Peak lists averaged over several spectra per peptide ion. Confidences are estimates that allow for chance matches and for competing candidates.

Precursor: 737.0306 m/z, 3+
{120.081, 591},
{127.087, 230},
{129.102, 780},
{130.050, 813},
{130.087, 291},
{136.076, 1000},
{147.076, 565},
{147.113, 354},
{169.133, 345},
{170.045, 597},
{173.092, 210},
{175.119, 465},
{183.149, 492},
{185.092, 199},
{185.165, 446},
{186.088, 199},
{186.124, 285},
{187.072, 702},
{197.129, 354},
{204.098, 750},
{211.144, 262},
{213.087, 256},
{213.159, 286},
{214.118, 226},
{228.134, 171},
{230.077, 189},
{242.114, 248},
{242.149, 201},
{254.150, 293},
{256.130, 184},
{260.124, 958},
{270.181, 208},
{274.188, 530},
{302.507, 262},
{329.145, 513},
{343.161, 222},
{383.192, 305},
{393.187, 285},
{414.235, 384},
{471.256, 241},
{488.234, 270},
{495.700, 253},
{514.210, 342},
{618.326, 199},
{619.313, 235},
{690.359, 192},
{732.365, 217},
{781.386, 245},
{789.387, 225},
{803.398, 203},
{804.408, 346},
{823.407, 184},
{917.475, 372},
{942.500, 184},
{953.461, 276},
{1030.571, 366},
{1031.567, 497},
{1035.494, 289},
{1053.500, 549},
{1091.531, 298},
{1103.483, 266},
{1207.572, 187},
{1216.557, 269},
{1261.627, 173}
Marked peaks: 147.08 (y1), 204.10 (y2), 414.24 (y4), 471.26 (y5), 256.13 (b3), 393.19 (b4), 732.37 (b7), 789.39 (b8), 1053.50 (b10), 1207.57 (b12), 130.05 (y1-NH3), 186.09 (y2-H2O), 187.07 (y2-NH3), 1035.49 (b10-H2O), 228.13 (a3), 242.11 (internal TTG-H2O), 254.15 (internal PGV), 260.12 (internal TTG), 383.19 (internal PGVE), 136.08 (imm(Y))
Proposed sequence: TPGHPEIGYTPGVETTTGPLGQ
Reliability: probable
PTMs: none

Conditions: In terms of species, the sample is from Escherichia coli. Frag. method: HCD.